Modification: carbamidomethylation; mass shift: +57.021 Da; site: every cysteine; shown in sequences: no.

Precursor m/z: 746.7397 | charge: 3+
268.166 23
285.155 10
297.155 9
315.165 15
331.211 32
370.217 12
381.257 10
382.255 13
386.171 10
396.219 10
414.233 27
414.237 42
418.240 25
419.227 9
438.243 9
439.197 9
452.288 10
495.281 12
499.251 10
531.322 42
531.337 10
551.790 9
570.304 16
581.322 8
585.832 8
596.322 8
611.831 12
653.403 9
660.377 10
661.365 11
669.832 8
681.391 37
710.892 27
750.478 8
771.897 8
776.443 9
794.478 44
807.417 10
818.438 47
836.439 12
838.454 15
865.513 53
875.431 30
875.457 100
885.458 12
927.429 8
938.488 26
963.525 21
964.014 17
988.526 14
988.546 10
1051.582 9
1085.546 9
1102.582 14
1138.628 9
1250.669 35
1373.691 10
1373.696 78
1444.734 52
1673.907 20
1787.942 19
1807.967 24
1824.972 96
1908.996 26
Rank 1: GGVVTPGLIAPSSNLGASEISGVR - 0.99
PTMs: none
Chemical formula: C96H164N28O33
Precursor mass error: -1.9 ppm
Matched intensity: 65%
Cleavages seen: 13 of 23
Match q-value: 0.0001
Measured neutral mass: 2237.197 Da
Peaks accounted for: 268.166 (internal-PGL), 285.155 (internal-NLG), 297.155 (internal-SNL-H2O), 315.165 (internal-SNL), 331.211 (y3), 396.219 (b5-H2O), 414.233 (b5), 418.240 (y4), 452.288 (internal-PGLIA), 499.251 (internal-PSSNL), 531.322 (y5), 551.790 (y11 2+), 660.377 (y6), 681.391 (b8), 794.478 (b9), 818.438 (y8), 865.513 (b10), 875.457 (y9), 963.525 (y20 2+), 988.546 (y10), 1085.546 (y11-NH3), 1102.582 (y11), 1250.669 (b14), 1373.696 (y14), 1444.734 (y15), 1807.967 (y19-NH3), 1824.972 (y19), 1908.996 (y20-NH3)

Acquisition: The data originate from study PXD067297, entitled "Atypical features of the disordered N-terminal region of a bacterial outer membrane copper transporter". The sample was sourced from Caulobacter vibrioides NA1000. Sample conditions: strain: NA1000; medium: PYE. Protease for the digest: trypsin. The instrument used was timsTOF Pro.